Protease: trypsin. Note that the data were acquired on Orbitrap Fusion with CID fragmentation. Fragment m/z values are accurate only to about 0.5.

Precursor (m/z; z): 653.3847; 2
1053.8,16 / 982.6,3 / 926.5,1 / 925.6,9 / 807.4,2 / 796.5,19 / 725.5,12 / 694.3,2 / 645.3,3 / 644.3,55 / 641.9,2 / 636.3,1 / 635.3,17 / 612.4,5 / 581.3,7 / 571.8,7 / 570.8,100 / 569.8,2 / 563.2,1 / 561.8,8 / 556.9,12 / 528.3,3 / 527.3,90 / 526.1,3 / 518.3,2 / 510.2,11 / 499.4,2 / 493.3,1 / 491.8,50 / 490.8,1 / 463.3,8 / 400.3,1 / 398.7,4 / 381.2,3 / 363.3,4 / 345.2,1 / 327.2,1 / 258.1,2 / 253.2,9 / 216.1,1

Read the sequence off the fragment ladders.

From precursor m/z 653.3847 and charge 2+, the neutral mass comes to 1304.755 Da.

Reading from the C-terminal end, the y series starts at water plus a proton (19.018):
y2 253.2: +234.2 = maybe A + Y, or F + S, or H + P, or M(+15.99) + S; order not shown
y 381.2: +128.0 = maybe Q, or A + G; order not shown
y 510.2: +129.0 = E
y 581.3: +71.1 = A
y 694.3: +113.0 = L/I
y 807.4: +113.1 = L/I
End of the y ladder to MH+: 498.4 = maybe L/I + R, after taking off the terminal +229.16; order not shown

b series | from N-terminus | start H+ (1.007):
b2 400.3: +399.3 = maybe A + V, or G + L/I, after taking off the terminal +229.16; order not shown
b3 499.4: +99.1 = V
b4 612.4: +113.0 = L/I
b5 725.5: +113.1 = L/I
b6 796.5: +71.0 = A
b7 925.6: +129.1 = E
b8 982.6: +57.0 = G
b9 1053.8: +71.2 = A
(MH+ - H2O) less the final b ion: 234.0 = maybe A + Y, or F + S, or H + P, or M(+15.99) + S; order not shown

Reading, N- to C-terminus: {399.3}VLLAEGA{234.2} (unresolved stretches are given as masses). L = Leu or Ile.

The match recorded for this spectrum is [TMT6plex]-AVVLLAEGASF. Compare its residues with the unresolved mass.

The gap of 399.3 is [TMT6plex]-AV, calculated 399.268.
The gap of 234.2 is SF, calculated 234.100.
Its calculated mass is 1304.754 Da, and the precursor gives 1304.755.

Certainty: confident, 99%
Identified fragments:
- 644.3: precursor-H2O++
- 796.5: b6
- 1053.8: b9
- 725.5: b5
- 510.2: y5
- 925.6: b7
- 253.2: y2
- 581.3: y6
- 612.4: b4
- 363.3: y4-H2O
- 982.6: b8
- 381.2: y4
- 499.4: b3
- 807.4: y8
- 694.3: y7
- 563.2: y6-H2O
- 400.3: b2
- 926.5: b7 13C